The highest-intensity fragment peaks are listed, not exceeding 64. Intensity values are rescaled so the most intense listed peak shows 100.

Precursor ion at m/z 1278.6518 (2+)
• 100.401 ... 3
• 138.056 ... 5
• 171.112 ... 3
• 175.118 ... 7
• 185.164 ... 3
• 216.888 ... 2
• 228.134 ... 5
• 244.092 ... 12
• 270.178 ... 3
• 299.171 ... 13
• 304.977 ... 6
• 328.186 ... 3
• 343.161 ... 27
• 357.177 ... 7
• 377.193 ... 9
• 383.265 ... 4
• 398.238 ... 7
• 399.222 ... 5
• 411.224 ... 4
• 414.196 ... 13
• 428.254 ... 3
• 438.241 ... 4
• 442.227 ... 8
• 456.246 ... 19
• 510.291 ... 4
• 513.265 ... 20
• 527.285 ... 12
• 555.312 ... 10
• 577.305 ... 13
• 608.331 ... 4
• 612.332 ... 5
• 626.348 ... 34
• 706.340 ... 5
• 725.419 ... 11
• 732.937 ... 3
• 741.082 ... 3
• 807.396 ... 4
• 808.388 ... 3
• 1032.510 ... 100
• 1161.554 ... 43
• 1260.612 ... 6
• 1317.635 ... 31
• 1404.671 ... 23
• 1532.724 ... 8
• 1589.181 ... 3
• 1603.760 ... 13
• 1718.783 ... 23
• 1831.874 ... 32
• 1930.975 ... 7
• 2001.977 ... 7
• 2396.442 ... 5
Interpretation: VLDGAVAVLDAQSGVEPQTETVW(ox)R (very likely, 90%)
Elemental formula: C111H178N30O39 | Theoretical neutral mass: 2555.2867 Da | Error: +0.9 ppm | Share of listed intensity explained: 82% | Cleavages seen: 18 of 23 | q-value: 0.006 | Source protein: Elongation factor G (fusA, P80868) | Organism: Bacillus subtilis | Observed mass: 2555.289 Da
Fragment annotation: 171.112 int(AV), 175.118 y1, 185.164 a2, 228.134 int(GAV), 244.092 int(DGA), 270.178 int(VAV), 299.171 int(GAVA), 328.186 b3, 343.161 int(DGAV), 357.177 int(LDGA), 377.193 y2, 383.265 int(VAVL), 399.222 int(AVLD), 438.241 b5-H2O, 456.246 b5, 555.312 b6, 577.305 y4, 608.331 b7-H2O, 626.348 b7, 706.340 y5, 725.419 b8, 807.396 y6, 1032.510 y8, 1161.554 y9, 1260.612 y10, 1317.635 y11, 1404.671 y12, 1532.724 y13, 1603.760 y14, 1718.783 y15, 1831.874 y16, 1930.975 y17, 2001.977 y18

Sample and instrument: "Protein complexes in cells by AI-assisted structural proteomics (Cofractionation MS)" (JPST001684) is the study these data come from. Derived from Bacillus subtilis subsp. subtilis str. 168. Digested with trypsin. Recorded on Q Exactive.